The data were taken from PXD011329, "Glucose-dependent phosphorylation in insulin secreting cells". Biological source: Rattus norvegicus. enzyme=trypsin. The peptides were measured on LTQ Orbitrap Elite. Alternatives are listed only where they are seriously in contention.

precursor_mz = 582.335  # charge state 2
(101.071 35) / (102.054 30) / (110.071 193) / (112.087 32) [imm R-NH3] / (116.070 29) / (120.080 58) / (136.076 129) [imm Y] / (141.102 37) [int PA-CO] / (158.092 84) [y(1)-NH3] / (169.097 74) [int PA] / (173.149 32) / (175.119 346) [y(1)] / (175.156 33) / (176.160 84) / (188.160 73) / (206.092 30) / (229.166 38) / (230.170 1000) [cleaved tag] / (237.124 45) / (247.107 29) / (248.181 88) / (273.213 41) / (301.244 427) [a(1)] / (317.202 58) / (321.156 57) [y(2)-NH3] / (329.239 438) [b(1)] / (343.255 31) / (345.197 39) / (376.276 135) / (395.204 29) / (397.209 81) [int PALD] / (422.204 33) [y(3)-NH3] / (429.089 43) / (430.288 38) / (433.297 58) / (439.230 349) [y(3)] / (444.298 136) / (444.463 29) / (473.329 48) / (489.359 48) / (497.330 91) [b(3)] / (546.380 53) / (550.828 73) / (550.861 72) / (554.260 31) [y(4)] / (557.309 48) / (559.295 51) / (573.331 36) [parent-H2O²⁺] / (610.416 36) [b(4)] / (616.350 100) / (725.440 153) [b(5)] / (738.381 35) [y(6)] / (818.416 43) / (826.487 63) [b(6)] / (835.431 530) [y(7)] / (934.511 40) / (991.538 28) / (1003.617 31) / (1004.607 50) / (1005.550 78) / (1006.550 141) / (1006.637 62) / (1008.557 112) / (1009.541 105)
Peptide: (tmt)-VPALDTYR
Confidence in the match: high, 99%
Other candidates: -
Molecular formula: C50[13C]4H87N12[15N]O15; Monoisotopic mass: 1162.6549 Da; Matched intensity: 61%; Backbone bonds with an ion: 7 of 7; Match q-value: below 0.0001; Protein: Receptor-type tyrosine-protein phosphatase N2 (Ptprn2, Q63475); Taxon: Rattus norvegicus; Measured neutral mass: 1162.655 Da; Order not fixed by the main ion series: none